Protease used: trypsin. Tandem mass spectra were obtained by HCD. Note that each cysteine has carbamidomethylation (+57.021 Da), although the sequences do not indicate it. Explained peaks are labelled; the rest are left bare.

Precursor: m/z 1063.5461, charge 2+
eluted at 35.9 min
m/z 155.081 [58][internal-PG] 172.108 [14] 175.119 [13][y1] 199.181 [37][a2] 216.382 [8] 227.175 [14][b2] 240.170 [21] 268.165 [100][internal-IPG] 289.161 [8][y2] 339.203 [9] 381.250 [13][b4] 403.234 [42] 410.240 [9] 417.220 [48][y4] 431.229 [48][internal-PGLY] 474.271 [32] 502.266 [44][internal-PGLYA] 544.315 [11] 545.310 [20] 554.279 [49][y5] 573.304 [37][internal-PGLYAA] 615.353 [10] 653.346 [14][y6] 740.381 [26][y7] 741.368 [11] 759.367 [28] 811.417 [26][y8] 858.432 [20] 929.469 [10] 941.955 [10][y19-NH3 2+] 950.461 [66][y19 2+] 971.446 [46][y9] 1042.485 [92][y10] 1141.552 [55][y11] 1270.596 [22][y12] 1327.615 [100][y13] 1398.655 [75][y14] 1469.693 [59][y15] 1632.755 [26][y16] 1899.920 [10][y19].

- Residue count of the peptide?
  Its length is 21 residues.

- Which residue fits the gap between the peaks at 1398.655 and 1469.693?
  Difference 71.038, in line with alanine (A) (residue mass 71.037).

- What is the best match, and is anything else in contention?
  IIPGLYAAGEVACASVHGANR
How sure: near certain

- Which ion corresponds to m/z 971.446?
  m/z 971.446 is due to y9, that is, the last 9 residues (CASVHGANR), charge 1+.

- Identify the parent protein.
  Succinate dehydrogenase [ubiquinone] flavoprotein subunit, mitochondrial (EmuJ_000422600, A0A068Y498), residues 427 to 447; the same sequence is also encoded elsewhere (other genes: 1).

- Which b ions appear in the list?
  b2 and b4.

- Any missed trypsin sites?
  No.